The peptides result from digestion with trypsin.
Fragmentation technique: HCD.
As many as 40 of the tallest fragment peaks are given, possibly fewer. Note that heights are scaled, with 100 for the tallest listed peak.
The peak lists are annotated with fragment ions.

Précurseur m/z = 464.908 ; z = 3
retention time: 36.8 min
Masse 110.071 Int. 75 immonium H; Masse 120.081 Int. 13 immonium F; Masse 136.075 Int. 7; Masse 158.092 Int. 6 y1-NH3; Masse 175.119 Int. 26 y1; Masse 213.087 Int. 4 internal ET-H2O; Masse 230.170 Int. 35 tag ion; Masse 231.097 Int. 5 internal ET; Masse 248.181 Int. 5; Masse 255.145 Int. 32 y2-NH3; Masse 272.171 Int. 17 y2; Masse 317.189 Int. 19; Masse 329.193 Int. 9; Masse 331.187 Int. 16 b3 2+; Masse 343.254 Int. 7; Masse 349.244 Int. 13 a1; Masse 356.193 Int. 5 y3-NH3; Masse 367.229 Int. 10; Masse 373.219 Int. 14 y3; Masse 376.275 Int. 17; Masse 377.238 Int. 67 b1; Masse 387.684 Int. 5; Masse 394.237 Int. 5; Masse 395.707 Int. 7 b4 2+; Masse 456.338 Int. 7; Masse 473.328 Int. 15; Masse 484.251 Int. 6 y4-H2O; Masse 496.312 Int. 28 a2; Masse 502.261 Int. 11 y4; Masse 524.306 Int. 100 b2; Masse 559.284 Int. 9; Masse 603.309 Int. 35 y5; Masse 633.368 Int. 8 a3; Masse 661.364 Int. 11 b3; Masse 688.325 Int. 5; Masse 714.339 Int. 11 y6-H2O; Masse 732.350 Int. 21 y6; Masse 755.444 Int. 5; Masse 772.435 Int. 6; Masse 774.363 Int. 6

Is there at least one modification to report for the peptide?
Yes, this peptide carries a TMT 6/10/11-plex tag on the N-terminus.

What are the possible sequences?
(tmt)-FFHETETPR
Certainty: 0.99

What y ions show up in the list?
y1, y2, y3, y4, y5 and y6.

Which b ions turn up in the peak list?
b1, b2, b3 and b4.

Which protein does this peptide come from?
NADH dehydrogenase [ubiquinone] 1 alpha subcomplex subunit 6 (Ndufa6, Q9CQZ5, Mus musculus), residues 109 to 117.

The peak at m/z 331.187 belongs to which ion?
m/z 331.187 represents b3 2+, namely the first 3 residues (FFH), charge 2+.